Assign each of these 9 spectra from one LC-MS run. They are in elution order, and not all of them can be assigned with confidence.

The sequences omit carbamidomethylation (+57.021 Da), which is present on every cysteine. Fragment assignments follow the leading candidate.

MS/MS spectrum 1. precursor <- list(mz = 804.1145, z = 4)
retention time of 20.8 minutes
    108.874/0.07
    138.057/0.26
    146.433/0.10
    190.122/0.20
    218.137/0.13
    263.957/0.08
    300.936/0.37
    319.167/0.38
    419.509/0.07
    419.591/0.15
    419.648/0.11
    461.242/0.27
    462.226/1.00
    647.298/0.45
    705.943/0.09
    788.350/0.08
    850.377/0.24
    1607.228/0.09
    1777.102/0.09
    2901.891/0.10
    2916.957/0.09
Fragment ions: no ion series assigned
Proposed peptides: no peptide assigned

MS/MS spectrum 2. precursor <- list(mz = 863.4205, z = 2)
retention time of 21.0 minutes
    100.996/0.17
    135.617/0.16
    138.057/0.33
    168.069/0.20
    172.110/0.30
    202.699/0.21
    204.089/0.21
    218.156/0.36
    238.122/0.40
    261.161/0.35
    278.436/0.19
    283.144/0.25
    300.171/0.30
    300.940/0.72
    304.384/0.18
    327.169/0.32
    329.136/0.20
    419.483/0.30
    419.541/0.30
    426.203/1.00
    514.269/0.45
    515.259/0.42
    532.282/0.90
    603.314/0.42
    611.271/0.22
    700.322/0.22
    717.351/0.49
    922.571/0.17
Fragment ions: no ion series assigned
Proposed peptides: no reliable match

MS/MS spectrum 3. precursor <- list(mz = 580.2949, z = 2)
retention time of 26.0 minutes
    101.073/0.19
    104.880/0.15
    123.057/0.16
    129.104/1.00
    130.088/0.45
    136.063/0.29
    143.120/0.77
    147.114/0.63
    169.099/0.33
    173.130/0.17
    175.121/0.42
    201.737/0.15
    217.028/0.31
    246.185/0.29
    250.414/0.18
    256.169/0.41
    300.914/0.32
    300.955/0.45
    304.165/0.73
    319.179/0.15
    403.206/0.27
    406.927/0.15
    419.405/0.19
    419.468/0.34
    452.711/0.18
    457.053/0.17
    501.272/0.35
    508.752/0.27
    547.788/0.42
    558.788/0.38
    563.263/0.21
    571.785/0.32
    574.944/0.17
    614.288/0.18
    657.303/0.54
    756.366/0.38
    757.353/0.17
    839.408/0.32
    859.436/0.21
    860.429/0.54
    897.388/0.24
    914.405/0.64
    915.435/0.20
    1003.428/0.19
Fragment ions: no ion series assigned
Proposed peptides: none found

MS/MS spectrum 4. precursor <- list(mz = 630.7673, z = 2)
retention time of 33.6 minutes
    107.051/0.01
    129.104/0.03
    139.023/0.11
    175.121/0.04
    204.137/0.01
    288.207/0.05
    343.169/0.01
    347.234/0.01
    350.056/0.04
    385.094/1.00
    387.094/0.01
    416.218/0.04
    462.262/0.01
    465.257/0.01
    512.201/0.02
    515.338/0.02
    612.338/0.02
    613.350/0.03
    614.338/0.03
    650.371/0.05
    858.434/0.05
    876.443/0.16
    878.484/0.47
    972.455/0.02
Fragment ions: no ion series assigned
Proposed peptides: unidentified

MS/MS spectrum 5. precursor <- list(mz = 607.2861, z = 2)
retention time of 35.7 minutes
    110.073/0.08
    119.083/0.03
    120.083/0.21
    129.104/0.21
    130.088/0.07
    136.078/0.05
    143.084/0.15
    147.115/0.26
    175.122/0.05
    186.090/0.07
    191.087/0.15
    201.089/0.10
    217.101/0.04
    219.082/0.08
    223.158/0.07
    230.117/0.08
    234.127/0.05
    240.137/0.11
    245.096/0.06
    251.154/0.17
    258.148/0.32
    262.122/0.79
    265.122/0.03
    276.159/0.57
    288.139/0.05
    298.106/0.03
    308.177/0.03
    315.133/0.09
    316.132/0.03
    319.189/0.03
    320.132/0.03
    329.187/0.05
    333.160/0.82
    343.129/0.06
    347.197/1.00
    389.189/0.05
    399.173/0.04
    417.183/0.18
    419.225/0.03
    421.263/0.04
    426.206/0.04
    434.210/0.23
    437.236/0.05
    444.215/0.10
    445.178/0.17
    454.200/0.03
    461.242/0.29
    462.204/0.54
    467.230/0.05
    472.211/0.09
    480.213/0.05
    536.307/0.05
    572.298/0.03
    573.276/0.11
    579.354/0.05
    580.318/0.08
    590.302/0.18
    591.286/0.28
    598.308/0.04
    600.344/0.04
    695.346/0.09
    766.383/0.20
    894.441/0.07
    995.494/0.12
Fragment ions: 175.12 y1 | 467.23 y3 | 580.32 y4 | 695.35 y5 | 766.38 y6 | 894.44 y7 | 995.49 y8 | 219.08 b2 | 320.13 b3 | 191.09 a2 | 136.08 Y immonium
Proposed peptides: {"SMTQADIYER": "90%"}
Modified residues: none
Elemental formula: C50H80N14O19S
Monoisotopic mass: 1212.5445 Da
Precursor error: +10.8 ppm
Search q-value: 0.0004

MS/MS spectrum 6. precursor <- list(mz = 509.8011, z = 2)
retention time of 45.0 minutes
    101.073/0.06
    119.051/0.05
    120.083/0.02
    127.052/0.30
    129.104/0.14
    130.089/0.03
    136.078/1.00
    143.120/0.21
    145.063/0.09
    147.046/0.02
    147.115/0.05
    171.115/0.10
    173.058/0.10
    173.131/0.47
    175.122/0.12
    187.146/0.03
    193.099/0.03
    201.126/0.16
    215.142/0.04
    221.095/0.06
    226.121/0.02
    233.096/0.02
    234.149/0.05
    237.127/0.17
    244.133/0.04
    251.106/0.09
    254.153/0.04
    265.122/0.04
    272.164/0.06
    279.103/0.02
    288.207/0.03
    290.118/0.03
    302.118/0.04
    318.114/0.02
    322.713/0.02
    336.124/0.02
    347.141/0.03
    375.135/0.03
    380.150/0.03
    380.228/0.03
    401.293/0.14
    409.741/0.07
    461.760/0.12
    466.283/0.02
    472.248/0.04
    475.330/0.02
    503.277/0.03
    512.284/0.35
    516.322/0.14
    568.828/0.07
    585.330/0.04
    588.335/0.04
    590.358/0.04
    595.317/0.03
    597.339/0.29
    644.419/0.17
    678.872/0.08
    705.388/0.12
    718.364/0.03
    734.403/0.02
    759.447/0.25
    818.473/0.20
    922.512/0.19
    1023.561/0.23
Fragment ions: no ion series assigned
Proposed peptides: no confident match

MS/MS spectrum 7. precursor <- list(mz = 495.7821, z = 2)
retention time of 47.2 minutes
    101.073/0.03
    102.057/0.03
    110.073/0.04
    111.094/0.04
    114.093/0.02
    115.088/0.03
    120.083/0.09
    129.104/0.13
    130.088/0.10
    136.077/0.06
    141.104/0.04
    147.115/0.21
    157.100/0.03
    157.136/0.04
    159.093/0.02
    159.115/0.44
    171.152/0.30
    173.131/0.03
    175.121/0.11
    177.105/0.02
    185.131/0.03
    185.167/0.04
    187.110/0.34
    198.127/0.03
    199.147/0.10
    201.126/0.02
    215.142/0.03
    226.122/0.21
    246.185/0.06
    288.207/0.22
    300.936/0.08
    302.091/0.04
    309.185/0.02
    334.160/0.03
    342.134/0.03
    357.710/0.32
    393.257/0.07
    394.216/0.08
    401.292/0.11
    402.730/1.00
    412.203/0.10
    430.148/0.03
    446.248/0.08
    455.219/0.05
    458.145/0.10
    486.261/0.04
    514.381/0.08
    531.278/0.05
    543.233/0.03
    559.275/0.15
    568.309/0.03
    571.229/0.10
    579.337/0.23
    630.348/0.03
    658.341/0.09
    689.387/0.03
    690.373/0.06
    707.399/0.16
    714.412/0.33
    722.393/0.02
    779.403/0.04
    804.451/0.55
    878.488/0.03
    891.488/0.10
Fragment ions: no ion series assigned
Proposed peptides: not identified

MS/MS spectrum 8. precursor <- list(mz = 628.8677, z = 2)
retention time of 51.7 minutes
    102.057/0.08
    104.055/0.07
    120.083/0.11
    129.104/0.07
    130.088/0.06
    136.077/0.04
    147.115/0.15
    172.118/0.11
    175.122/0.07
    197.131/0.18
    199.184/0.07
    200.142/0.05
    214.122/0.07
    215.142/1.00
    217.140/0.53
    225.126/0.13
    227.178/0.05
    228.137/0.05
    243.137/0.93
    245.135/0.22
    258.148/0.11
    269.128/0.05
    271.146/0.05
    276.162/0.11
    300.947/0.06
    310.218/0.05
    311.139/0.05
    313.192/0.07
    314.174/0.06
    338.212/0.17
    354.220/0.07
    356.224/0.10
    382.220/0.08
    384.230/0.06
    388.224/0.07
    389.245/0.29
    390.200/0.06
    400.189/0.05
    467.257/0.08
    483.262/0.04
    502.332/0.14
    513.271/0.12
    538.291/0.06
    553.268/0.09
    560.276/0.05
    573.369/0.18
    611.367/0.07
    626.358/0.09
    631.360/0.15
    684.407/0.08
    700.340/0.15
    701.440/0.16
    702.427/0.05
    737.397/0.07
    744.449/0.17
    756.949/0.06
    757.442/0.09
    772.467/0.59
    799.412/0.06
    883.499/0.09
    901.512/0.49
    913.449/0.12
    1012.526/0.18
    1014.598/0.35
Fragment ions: 147.12 y1 | 276.16 y2 | 389.25 y3 | 502.33 y4 | 573.37 y5 | 772.47 y7 | 901.51 y8 | 1014.60 y9 | 243.14 b2 | 356.22 b3 | 129.10 y1-H2O | 130.09 y1-NH3 | 258.15 y2-H2O | 684.41 y6-NH3 | 883.50 y8-H2O | 225.13 b2-H2O | 338.21 b3-H2O | 467.26 b4-H2O | 538.29 b5-H2O | 737.40 b7-H2O | 102.06 a1 | 215.14 a2 | 199.18 internal LL-CO | 227.18 internal LL | 271.15 internal AQA | 313.19 internal QAI | 314.17 internal LEA | 384.23 internal AQAI | 400.19 internal EAQA
Proposed peptides: {"ELLEAQAILEK": "98%"}
Modified residues: none
Elemental formula: C56H97N13O19
Monoisotopic mass: 1255.7024 Da
Precursor error: +14.7 ppm
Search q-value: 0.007
Further peaks fit a co-eluting peptide: MIVNVFYNEK, 2+, precursor 628.83. Ions: 245.14 b2 | 553.27 y4 | 700.34 y5 | 799.41 y6 | 913.45 y7 | 1012.53 y8

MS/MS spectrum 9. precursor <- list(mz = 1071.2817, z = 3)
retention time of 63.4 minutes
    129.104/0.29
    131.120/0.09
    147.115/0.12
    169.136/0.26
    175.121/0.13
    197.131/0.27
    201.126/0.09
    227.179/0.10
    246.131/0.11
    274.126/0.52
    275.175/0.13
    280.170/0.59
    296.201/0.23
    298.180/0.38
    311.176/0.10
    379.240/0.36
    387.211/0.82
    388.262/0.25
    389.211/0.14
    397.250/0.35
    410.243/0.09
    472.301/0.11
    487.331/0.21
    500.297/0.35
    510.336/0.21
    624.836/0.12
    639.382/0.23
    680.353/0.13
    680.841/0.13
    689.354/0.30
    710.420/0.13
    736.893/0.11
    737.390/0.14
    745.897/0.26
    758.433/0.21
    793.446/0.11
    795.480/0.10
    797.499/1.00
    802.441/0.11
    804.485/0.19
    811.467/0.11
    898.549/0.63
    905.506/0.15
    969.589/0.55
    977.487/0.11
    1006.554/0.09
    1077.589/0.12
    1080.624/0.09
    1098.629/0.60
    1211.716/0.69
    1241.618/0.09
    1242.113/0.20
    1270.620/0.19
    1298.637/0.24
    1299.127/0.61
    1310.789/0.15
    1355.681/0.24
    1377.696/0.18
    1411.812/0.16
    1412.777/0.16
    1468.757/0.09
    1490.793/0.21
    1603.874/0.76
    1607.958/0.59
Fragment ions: no ion series assigned
Proposed peptides: none found

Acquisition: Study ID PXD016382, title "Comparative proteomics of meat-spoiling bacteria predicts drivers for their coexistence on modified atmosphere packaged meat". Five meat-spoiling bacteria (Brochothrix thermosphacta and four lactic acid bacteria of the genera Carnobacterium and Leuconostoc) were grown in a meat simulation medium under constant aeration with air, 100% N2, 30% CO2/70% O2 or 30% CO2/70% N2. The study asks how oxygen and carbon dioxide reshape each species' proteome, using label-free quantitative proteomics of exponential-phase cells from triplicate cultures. Recorded for this sample: material: bacterial cells; medium: meat simulation medium; time: exponential growth phase. Protein cleavage by trypsin. Spectra from Q Exactive HF-X, fragmentation method HCD.